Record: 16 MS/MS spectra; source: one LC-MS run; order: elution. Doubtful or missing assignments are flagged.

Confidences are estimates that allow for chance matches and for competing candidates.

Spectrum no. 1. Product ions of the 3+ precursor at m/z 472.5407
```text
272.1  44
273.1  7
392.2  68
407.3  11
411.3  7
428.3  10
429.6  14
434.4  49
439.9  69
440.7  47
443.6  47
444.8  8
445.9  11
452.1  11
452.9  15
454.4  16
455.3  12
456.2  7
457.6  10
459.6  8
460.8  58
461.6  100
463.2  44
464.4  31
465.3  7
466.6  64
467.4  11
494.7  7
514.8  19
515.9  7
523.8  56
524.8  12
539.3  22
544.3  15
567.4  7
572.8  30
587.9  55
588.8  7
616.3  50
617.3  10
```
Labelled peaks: y2 272.1 | b5 or y4-H3PO4 428.3 | precursor-H3PO4^3 439.9 | y12^3 443.6 | b9^2 or y8-H3PO4^2 445.9 | precursor-H2O^3 466.6 | y8^2 494.7 | b11-H3PO4^2 523.8 | y9^2 544.3 | y11-H3PO4^2 567.4 | b11^2 572.8 | y10^2 587.9 | y11^2 or b7 616.3
First choice: SPGSVSTHHSS(ph)PR, about even or SPGSVS(ph)THHSSPR, less likely or SPGSVST(ph)HHSSPR, less likely or SPGS(ph)VSTHHSSPR, less likely

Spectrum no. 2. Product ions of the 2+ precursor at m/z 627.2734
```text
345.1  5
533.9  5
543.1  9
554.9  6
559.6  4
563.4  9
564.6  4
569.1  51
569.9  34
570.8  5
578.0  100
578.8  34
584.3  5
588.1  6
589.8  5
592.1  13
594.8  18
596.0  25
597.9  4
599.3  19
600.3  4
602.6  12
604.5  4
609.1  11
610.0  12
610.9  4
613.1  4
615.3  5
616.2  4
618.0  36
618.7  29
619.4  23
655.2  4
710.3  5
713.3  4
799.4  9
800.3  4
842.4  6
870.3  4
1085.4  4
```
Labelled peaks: y3 345.1 | y10^2 or y11-H3PO4^2 543.1 | precursor-H3PO4^2 578.0 | y11^2 592.1 | y5 599.3 | y5 iso1 600.3 | precursor-H2O^2 618.0 | b7 655.2 | y6-H2O 710.3 | y7 799.4 | y7 iso1 800.3 | y8 870.3 | y10 1085.4
First choice: APSQAAESS(ph)PTK, more likely than not or APSQAAES(ph)SPTK, less likely

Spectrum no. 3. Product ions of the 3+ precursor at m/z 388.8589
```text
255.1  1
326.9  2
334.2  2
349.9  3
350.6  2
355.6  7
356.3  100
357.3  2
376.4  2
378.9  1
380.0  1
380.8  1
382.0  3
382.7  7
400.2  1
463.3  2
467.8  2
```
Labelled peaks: no ion series assigned
First choice: no confident match

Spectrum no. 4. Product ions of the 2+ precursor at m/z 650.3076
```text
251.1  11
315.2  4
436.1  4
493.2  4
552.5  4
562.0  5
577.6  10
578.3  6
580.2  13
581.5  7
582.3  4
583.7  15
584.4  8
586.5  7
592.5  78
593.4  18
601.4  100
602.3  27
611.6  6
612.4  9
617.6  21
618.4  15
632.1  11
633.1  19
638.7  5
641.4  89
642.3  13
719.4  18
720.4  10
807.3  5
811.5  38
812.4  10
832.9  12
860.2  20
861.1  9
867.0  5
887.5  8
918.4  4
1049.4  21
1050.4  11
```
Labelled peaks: b2 251.1 | y3 315.2 | b4 493.2 | precursor-H3PO4^2 601.4 | precursor-H2O^2 641.4 | y7 807.3 | b8-H3PO4 887.5 | y8-H2O 918.4 | y9 1049.4 | y9 iso1 1050.4
First choice: HLLETHSS(ph)PAK, about even or HLLETHS(ph)SPAK, less likely or HLLET(ph)HSSPAK, less likely

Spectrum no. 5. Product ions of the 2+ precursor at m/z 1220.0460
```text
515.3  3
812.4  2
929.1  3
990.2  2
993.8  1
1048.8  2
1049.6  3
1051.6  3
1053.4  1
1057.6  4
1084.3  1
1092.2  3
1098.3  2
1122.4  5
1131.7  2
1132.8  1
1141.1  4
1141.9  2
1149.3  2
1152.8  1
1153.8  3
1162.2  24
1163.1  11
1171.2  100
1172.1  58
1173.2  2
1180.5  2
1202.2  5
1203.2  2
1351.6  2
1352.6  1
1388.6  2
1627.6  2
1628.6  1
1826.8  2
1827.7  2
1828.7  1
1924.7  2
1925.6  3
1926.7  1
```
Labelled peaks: y5 515.3 | y8 812.4 | y19^2 929.1 | b10-H3PO4 990.2 | y21-H2O^2 1048.8 | y11 1051.6 | y21^2 1057.6 | y22-H3PO4^2 1092.2 | y22^2 1141.1 | precursor-H3PO4^2 1171.2 | y14 1351.6 | y14 iso1 1352.6 | b13 1388.6 | b19-H3PO4 1826.8 | b19-H3PO4 iso1 1827.7
First choice: TGS(ph)QEGTSMEGSRPAAPAEPGTLK, more likely than not or T(ph)GSQEGTSMEGSRPAAPAEPGTLK, less likely

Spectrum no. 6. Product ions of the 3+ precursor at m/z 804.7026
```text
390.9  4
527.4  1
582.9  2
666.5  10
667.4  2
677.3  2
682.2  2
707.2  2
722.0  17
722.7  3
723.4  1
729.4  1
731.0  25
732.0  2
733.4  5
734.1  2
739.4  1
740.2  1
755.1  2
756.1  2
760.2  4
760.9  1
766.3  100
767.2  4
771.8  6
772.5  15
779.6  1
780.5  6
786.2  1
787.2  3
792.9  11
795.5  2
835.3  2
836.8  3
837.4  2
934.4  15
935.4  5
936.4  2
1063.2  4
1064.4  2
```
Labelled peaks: y7^2 390.9 | y12^2 or y6-NH3 666.5 | y13-H3PO4^2 682.2 | y13-H2O^2 722.0 | y13^2 731.0 | b13^2 733.4 | precursor-H3PO4^3 772.5 | b7-H2O 835.3 | b8-H2O or b16-H2O^2 934.4
First choice: ESS(ph)REALVEPASES(ph)PRPALAR, about even or ES(ph)SREALVEPASES(ph)PRPALAR, less likely or ESS(ph)REALVEPAS(ph)ESPRPALAR, less likely

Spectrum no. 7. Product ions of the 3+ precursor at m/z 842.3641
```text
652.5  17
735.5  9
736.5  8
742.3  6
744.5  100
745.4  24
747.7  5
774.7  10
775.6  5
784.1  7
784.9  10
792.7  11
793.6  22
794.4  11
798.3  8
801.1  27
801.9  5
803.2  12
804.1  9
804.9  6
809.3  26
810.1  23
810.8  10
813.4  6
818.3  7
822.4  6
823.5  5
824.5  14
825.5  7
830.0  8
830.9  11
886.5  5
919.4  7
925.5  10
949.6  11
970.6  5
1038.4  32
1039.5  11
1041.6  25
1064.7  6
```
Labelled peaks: y12^2 652.5 | y14^2 744.5 | y15^2 801.1 | b9 925.5 | y18^2 949.6 | b10 1038.4 | b10 iso1 1039.5 | y20^2 1041.6
First choice: DQEAPSPEALPSPGQESPDGPS(ph)PR, about even or DQEAPSPEALPSPGQES(ph)PDGPSPR, about even

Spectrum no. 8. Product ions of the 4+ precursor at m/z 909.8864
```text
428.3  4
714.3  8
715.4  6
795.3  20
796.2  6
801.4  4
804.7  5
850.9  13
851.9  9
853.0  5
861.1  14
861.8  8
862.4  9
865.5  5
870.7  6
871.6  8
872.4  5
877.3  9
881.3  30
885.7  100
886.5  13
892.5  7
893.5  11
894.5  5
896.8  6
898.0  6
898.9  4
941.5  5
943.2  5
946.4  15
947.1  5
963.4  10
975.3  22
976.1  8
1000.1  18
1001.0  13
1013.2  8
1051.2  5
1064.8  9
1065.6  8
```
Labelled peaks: b7 714.3 | y23^3 795.3 | b8 801.4 | y24^3 850.9 | precursor-H3PO4^4 885.7 | y26^3 893.5 | y28^3 946.4 | y29^3 975.3 | y19^2 1000.1 | y20^2 1064.8
First choice: GQNGEDLSTGGAS(ph)PSAEGEPMSESLVQPGHDSEATK, about even or GQNGEDLSTGGASPS(ph)AEGEPMSESLVQPGHDSEATK, less likely or GQNGEDLS(ph)TGGASPSAEGEPMSESLVQPGHDSEATK, less likely or GQNGEDLSTGGASPSAEGEPMSES(ph)LVQPGHDSEATK, less likely

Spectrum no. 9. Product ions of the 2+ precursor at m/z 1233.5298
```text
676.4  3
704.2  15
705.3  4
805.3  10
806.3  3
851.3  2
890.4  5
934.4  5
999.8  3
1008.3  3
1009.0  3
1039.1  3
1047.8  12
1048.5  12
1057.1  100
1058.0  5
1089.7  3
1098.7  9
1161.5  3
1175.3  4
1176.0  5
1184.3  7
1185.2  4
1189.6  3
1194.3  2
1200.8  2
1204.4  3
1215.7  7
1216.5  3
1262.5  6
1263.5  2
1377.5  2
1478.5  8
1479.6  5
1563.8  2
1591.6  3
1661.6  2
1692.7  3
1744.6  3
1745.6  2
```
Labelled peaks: b7-H3PO4 676.4 | y6 704.2 | y6 iso1 705.3 | y7 805.3 | y7 iso1 806.3 | b9-H3PO4 890.4 | y8 934.4 | y18^2 1008.3 | y19-H2O^2 1047.8 | y19^2 1057.1 | y20-H3PO4^2 1098.7 | y10 1161.5 | b11 1204.4 | y11 1262.5 | y11 iso1 1263.5 | y12 1377.5 | y13 1478.5 | y13 iso1 1479.6 | b15-H3PO4 1563.8 | y14 1591.6 | b15 1661.6 | y15 1692.7 | b16-H2O 1744.6
First choice: GDT(ph)PPPETITDTNLETPSDTER, highly likely
Monoisotopic mass: 2465.0483 Da; Mass error: -1.3 ppm; Residues whose order the peaks leave open: G1-T3, P5-E7, N13-L14, P17-R22

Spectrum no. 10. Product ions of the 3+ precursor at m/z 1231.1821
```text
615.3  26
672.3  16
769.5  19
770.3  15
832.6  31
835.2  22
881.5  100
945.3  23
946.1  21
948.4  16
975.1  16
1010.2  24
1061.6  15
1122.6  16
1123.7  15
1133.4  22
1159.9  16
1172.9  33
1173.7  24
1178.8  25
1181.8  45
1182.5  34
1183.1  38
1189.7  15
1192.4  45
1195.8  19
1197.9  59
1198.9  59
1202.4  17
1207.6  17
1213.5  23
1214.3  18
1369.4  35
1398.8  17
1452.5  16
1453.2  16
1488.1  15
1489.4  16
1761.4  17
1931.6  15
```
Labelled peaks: y8-H2O 769.5 | y20-H3PO4^2 832.6 | y20^2 881.5 | y23^2 1010.2 | b25^2 or y28-H3PO4^2 1178.8 | y31^2 1369.4 | y32^2 1452.5
First choice: (ac)-AESSAATQS(ph)PSVSSSSSGAEPSALGGGGGS(ph)PGAC(cam)PALGAK, less likely or (ac)-AESS(ph)AATQSPSVSSSSSGAEPSALGGGGGS(ph)PGAC(cam)PALGAK, less likely or (ac)-AES(ph)SAATQSPSVSSSSSGAEPSALGGGGGS(ph)PGAC(cam)PALGAK, less likely

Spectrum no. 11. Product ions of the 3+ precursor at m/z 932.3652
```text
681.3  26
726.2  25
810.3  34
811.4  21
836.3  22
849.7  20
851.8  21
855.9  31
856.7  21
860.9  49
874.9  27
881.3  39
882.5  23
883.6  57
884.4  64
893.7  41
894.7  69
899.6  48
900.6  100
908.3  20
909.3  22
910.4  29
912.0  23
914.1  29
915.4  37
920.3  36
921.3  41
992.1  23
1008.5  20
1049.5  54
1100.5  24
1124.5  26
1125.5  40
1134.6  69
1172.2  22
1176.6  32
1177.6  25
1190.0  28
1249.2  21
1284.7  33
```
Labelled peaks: y5 681.3 | y6 or y15^2 810.3 | b16^2 836.3 | b17-H2O^2 855.9 | y16^2 860.9 | y7 881.3 | b18-H2O^2 884.4 | b18^2 893.7 | precursor-H3PO4^3 899.6 | b19-H3PO4^2 or y17-H2O^2 909.3 | y10 1124.5 | b11 1176.6 | b11 iso1 1177.6 | y24^2 1284.7
First choice: VQEAQDSDSDTEGGAT(ph)GGEAEMDFLR, about even or VQEAQDSDSDT(ph)EGGATGGEAEMDFLR, less likely or VQEAQDS(ph)DSDTEGGATGGEAEMDFLR, less likely or VQEAQDSDS(ph)DTEGGATGGEAEMDFLR, less likely

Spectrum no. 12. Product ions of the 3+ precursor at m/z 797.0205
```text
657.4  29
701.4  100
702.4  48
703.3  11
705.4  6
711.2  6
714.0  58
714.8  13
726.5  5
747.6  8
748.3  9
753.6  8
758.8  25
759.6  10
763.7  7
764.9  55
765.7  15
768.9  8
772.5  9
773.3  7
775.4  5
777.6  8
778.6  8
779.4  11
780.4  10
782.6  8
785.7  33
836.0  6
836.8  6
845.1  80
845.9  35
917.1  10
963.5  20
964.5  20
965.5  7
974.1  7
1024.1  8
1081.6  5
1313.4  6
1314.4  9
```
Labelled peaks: b12^2 657.4 | y6 701.4 | y6 iso1 702.4 | b6 711.2 | b13^2 714.0 | b15-H2O^2 836.0 | b15^2 845.1 | y8 963.5 | b12 1313.4
First choice: QNS(ph)ATESADSIEIYVPEAQTR, about even or QNSAT(ph)ESADSIEIYVPEAQTR, less likely or QNSATES(ph)ADSIEIYVPEAQTR, less likely or QNSATESADS(ph)IEIYVPEAQTR, less likely

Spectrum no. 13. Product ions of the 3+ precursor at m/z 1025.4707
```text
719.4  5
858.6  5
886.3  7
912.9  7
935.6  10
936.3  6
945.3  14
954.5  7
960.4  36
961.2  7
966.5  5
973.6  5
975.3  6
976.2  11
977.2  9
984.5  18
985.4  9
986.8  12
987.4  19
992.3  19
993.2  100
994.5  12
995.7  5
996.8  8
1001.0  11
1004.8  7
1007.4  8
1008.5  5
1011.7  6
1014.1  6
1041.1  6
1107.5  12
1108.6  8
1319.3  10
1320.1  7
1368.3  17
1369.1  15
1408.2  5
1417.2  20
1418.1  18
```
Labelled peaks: y7 719.4 | b16-H3PO4^2 858.6 | y8 886.3 | y17-H3PO4^2 or y16^2 935.6 | y25^3 945.3 | y17-H2O^2 975.3 | y17^2 984.5 | b17^2 987.4 | precursor-H3PO4^3 993.2 | b9 994.5 | b9 iso1 995.7 | y18^2 1041.1 | b10 1107.5 | b10 iso1 1108.6 | y23^2 1319.3 | y25-H3PO4^2 or y24^2 1368.3 | y25^2 1417.2
First choice: IKPVTENLVLPS(ph)HTGFC(cam)QSS(ph)GDEALSK, less likely or IKPVTENLVLPS(ph)HTGFC(cam)QSSGDEALS(ph)K, less likely or IKPVTENLVLPS(ph)HTGFC(cam)QS(ph)SGDEALSK, less likely or IKPVTENLVLPSHT(ph)GFC(cam)QSS(ph)GDEALSK, less likely

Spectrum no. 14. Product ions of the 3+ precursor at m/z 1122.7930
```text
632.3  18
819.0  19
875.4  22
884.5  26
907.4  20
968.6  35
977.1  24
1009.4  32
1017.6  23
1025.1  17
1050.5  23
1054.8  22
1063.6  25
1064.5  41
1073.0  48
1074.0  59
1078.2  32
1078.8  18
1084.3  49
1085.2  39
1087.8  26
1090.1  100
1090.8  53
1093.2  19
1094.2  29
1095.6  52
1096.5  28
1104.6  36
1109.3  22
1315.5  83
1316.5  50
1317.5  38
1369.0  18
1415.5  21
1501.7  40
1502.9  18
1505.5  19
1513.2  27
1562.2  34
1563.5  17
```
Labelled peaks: y5 632.3 | b16-H3PO4^2 884.5 | y7 907.4 | b17^2 977.1 | b18-H2O^2 1017.6 | b19^2 1054.8 | y18^2 1078.2 | y19-H3PO4^2 1078.8 | b20-H3PO4^2 1087.8 | precursor-H3PO4^3 1090.1 | y9 1095.6 | y9 iso1 1096.5 | y11 1315.5 | y11 iso1 1316.5 | y13 1501.7 | y13 iso1 1502.9 | b26^2 1505.5 | b27-H3PO4^2 1513.2 | b27^2 1562.2
First choice: ESESSDHPPM(ox)VS(ph)EEDISVGYSTFQDC(cam)LPK, about even or ESESS(ph)DHPPM(ox)VSEEDISVGYSTFQDC(cam)LPK, less likely or ES(ph)ESSDHPPM(ox)VSEEDISVGYSTFQDC(cam)LPK, less likely or ESES(ph)SDHPPM(ox)VSEEDISVGYSTFQDC(cam)LPK, less likely

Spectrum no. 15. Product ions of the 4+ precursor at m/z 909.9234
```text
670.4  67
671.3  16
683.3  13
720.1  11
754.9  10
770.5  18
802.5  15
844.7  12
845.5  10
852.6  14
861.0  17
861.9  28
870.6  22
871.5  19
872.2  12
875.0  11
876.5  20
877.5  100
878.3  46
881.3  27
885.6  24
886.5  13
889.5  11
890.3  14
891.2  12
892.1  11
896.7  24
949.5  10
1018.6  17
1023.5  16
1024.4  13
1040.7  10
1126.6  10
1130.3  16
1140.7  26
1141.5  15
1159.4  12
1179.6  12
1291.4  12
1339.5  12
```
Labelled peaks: y13^2 670.4 | y14^2 720.1 | y15^2 770.5 | precursor-H3PO4^4 885.6 | b20^2 949.5 | b22-H2O^2 1040.7 | b24-H2O^2 1140.7 | y26^2 1291.4 | y13 1339.5
First choice: VGLVEDSPSTAGDGDDSPVVSLTVPSTS(ph)PPSSSGLSR, less likely or VGLVEDSPSTAGDGDDSPVVSLTVPSTSPPSSSGLS(ph)R, less likely

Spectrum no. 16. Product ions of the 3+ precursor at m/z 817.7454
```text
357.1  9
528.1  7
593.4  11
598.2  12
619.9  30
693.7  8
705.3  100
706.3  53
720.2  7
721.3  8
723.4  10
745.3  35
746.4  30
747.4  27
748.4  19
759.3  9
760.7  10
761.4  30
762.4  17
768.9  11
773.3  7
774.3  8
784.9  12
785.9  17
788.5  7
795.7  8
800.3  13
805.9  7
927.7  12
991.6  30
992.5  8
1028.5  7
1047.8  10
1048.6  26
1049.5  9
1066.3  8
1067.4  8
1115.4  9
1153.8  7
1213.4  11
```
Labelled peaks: y3 357.1 | y6 598.2 | y12^2 619.9 | y13^2 693.7 | precursor-H3PO4^3 784.9 | b16^2 927.7 | b18^2 991.6 | y10 1028.5 | b20-H3PO4^2 or b19^2 1047.8 | b9 1066.3 | y19-H2O^2 1067.4 | b10-H3PO4 1115.4 | b10 1213.4
First choice: VIST(ph)PPT(ph)PIFPISDDIGAIPIK, less likely or VIS(ph)TPPT(ph)PIFPISDDIGAIPIK, less likely or VIS(ph)T(ph)PPTPIFPISDDIGAIPIK, less likely

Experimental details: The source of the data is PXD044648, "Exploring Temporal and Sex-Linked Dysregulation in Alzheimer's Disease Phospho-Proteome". The sample was obtained from Mus musculus. Global hippocampal phosphoproteome profiling of the 5XFAD familial Alzheimer's disease mouse model versus wild-type mice across three ages (three, six and nine months) with equal numbers of males and females. These runs belong to the nine-month time point. Sample details: material: hippocampus; time: 9 months of age; extract: TiO2-enriched phosphopeptides. Proteins were proteolysed with trypsin. The instrument was LTQ Orbitrap Elite, and the fragmentation method was CID. Expect fragment mass errors of up to 0.5 m/z.